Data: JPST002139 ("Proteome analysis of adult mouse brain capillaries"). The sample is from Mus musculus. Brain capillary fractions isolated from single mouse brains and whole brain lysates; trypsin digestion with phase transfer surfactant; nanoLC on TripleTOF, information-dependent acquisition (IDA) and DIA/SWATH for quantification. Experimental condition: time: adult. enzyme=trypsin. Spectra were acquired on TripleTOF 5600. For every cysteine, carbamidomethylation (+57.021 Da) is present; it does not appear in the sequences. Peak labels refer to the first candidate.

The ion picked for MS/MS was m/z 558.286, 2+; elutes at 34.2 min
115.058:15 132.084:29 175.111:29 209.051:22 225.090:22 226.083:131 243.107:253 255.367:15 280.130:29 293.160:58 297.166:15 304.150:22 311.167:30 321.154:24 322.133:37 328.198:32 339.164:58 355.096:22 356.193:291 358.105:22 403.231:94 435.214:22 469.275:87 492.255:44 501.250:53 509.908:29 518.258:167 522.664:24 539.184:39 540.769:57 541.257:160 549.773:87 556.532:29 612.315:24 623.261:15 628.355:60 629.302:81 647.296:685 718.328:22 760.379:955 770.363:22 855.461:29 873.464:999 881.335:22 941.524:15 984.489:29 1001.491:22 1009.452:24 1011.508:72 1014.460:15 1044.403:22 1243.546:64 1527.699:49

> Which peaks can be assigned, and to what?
{"y3": 403.231, "y4": 518.258, "y5": 647.296, "y6": 760.379, "y7": 873.464, "b2": 243.107, "b3": 356.193, "b4": 469.275, "y7-18": 855.461, "y8-17": 984.489, "y8-18(2+)": 492.255, "b2-17": 226.083, "b3-17": 339.164, "a3": 328.198, "p-17(2+)": 549.773}

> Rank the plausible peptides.
NQLIEDVER
Match confidence: 99%